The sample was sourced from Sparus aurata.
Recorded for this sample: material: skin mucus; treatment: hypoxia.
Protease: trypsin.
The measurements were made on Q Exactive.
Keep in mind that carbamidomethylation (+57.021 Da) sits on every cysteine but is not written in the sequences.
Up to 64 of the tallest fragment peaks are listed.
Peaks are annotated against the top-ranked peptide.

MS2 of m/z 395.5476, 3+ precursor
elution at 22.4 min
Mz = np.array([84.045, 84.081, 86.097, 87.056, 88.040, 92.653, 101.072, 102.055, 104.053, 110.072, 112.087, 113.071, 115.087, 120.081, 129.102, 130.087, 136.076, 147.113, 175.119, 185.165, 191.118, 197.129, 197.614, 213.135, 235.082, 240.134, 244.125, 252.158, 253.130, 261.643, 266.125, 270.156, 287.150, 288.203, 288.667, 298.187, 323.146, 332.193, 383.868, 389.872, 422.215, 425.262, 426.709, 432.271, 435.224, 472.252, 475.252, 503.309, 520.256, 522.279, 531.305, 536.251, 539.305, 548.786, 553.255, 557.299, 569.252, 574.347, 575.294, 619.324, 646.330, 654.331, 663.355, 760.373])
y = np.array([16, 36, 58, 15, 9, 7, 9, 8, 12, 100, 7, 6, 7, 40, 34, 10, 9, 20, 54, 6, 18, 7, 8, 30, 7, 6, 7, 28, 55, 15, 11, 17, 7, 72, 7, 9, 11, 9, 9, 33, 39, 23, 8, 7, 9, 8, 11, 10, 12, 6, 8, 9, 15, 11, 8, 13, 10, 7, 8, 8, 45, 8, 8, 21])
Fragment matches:
m/z 175.12: y(1)+ +R
m/z 288.20: y(2)+ +I
m/z 425.26: y(3)+ +H
m/z 213.14: y(3)++
m/z 539.31: y(4)+ +N
m/z 270.16: y(4)++
m/z 654.33: y(5)+ +D
m/z 557.30: y(9)++
m/z 531.31: b(5)+
m/z 646.33: b(6)+ +D
m/z 760.37: b(7)+ +N
m/z 522.28: y(4)-NH3+
m/z 261.64: y(4)-NH3++
m/z 475.25: y(8)-NH3++
m/z 548.79: y(9)-NH3++
m/z 191.12: a(2)+
m/z 503.31: a(5)+
m/z 389.87: parent-NH3+++
m/z 86.10: immonium L/I
m/z 87.06: immonium N
m/z 88.04: immonium D
m/z 110.07: immonium H
m/z 112.09: immonium R-NH3
m/z 120.08: immonium F
Candidate: AFRGVDNHIR (99%)
Calculated mass: 1183.6210 Da; Error: -0.1 ppm; Matched intensity: 56%; Cleavages seen: 6 of 9; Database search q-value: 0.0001; From protein: Branched-chain-amino-acid aminotransferase (BCAT2, A0A671XD21); Location: 152-161; Organism: Sparus aurata